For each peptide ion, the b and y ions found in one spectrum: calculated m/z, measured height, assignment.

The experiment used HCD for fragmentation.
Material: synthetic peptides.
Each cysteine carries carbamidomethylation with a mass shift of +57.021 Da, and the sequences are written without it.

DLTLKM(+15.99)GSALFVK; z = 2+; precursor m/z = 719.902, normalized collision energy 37
147.113	939	y1
229.118	999	b2
246.181	671	y2
330.166	945	b3
393.250	440	y3
431.721	19	b8++
443.250	90	b4
498.781	169	y9++
506.334	131	y4
555.323	43	y10++
571.345	51	b5
577.371	76	y5
605.847	42	y11++
662.389	19	y12++
664.403	71	y6
718.380	70	b6
721.424	409	y7
775.402	24	b7
862.434	44	b8
868.460	244	y8
933.471	163	b9
996.555	123	y9
1046.555	106	b10
1109.639	33	y10
1193.623	19	b11
1210.686	21	y11

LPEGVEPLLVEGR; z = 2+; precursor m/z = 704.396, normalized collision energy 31
175.119	200	y1
211.144	341	b2
232.140	96	y2
340.187	109	b3
361.183	95	y3
397.208	56	b4
460.251	60	y4
496.277	187	b5
599.327	70	y11++
625.319	218	b6
647.854	999	y12++
783.472	618	y7
912.515	586	y8
1011.583	70	y9
1068.605	288	y10
1197.647	237	y11

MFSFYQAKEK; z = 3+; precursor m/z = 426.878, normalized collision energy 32
147.113	681	y1
276.155	203	y2
279.116	90	b2
383.708	135	y6++
404.250	161	y3
457.243	254	y7++
475.287	566	y4
500.759	236	y8++
603.346	437	y5
766.409	999	y6
913.478	222	y7
1000.510	195	y8

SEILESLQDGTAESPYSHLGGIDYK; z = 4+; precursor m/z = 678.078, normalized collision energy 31
147.113	97	y1
217.082	999	b2
310.176	622	y2
330.166	548	b3
443.250	108	b4
495.256	43	y9++
572.293	72	b5
625.314	187	y11++
652.330	181	y6
659.325	34	b6
668.830	140	y12++
733.352	60	y13++
765.414	149	y7
768.870	40	y14++
902.473	82	y8
989.505	79	y9
1249.621	67	y11
1336.653	96	y12
1465.696	50	y13

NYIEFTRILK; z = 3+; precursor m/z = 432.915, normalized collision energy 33
147.113	679	y1
260.197	211	y2
278.114	118	b2
315.719	136	y5++
373.281	67	y3
389.253	552	y6++
391.198	29	b3
453.774	744	y7++
510.316	342	y8++
529.382	94	y4
630.430	537	y5
777.498	999	y6
906.541	957	y7
1019.625	37	y8

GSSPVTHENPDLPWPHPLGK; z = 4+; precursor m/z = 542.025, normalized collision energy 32
145.061	112	b2
147.113	42	y1
204.134	104	y2
207.639	13	y4++
232.093	6	b3
276.169	12	y5++
311.176	31	y8+++
317.218	31	y3
324.695	186	y6++
414.271	565	y4
417.735	37	y7++
419.564	171	y11+++
457.579	8	y12+++
466.261	486	y8++
522.803	152	y9++
529.262	6	b6
551.330	81	y5
561.247	8	b11++
579.962	31	y15+++
612.985	34	y16+++
617.789	7	b12++
628.843	126	y11++
645.336	51	y17+++
648.383	999	y6
674.346	6	y18+++
685.864	13	y12++
750.386	12	y13++
795.363	9	b8
818.915	18	y14++
834.462	115	y7
869.439	16	y15++
909.406	12	b9
918.973	10	y16++
931.515	485	y8
1044.599	30	y9
1054.532	5	y19++
1159.626	11	y10
1256.679	8	y11

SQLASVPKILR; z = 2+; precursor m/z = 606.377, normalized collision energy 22
175.119	152	y1
216.098	899	b2
288.203	32	y2
329.182	578	b3
400.219	306	b4
442.290	224	y8++
487.251	116	b5
498.832	617	y9++
562.861	84	y10++
586.320	127	b6
626.435	999	y5
725.503	208	y6
812.535	653	y7
883.572	721	y8
996.656	525	y9
1037.635	26	b10

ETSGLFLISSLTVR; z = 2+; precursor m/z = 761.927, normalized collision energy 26
175.119	54	y1
231.098	70	b2
274.187	35	y2
375.151	65	b4
375.235	78	y3
488.235	117	b5
488.319	44	y4
575.351	170	y5
635.304	92	b6
662.383	778	y6
748.388	112	b7
775.467	749	y7
861.472	44	b8
888.551	692	y8
1035.620	999	y9
1148.704	80	y10
1205.725	126	y11
1292.757	146	y12

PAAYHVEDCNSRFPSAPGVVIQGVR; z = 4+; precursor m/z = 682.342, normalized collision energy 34
169.097	236	b2
175.119	369	y1
240.134	330	b3
270.632	76	b5++
274.187	38	y2
286.679	68	y5++
320.166	36	b6++
331.209	372	y3
403.198	99	b4
459.267	798	y4
462.785	275	y9++
516.561	41	b13+++
540.257	311	b5
572.352	999	y5
639.325	188	b6
652.960	39	b18+++
671.420	772	y6
700.804	105	b12++
768.367	68	b7
770.488	139	y7
774.338	131	b13++
775.390	80	y21+++
822.865	43	b14++
827.510	385	y8
866.381	218	b15++
883.394	96	b8
901.899	380	b16++
922.483	93	y17++
924.562	211	y9
978.937	417	b18++
1028.471	146	b19++
1044.518	90	y19++

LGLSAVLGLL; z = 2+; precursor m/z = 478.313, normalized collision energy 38
132.102	925	y1
171.113	15	b2
245.186	358	y2
284.197	33	b3
371.229	283	b4
442.266	28	b5
541.334	94	b6
654.419	27	b7
711.440	999	b8
824.524	118	b9

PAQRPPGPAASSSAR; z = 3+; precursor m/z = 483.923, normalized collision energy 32
169.097	110	b2
175.119	54	y1
275.658	30	b5++
352.696	40	b7++
373.693	33	y8++
420.220	27	y4
436.741	56	b9++
499.257	79	y11++
507.252	103	y5
577.307	129	y12++
578.289	155	y6
641.337	458	y13++
649.326	95	y7
676.855	999	y14++
704.384	132	b7
997.506	78	y11

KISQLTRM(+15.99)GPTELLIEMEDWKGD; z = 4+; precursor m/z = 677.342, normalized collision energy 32
134.045	123	y1
191.066	92	y2
242.186	50	b2
319.161	342	y3
440.679	54	y7++
505.241	172	y4
615.337	82	b11++
620.267	195	y5
679.858	718	b12++
736.401	999	b13++
749.310	223	y6
792.943	744	b14++
849.485	152	b15++
880.351	195	y7
914.006	103	b16++
1009.393	133	y8
1122.477	53	y9

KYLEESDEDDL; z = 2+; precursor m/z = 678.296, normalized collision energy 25
132.102	371	y1
247.129	400	y2
292.166	57	b2
362.156	86	y3
405.250	227	b3
433.201	9	b7++
491.198	29	y4
497.722	40	b8++
534.292	228	b4
555.235	75	b9++
606.225	30	y5
612.749	185	b10++
663.335	307	b5
693.257	90	y6
750.367	149	b6
822.300	66	y7
865.394	260	b7
951.343	55	y8
994.436	332	b8
1064.427	27	y9
1109.463	561	b9
1224.490	999	b10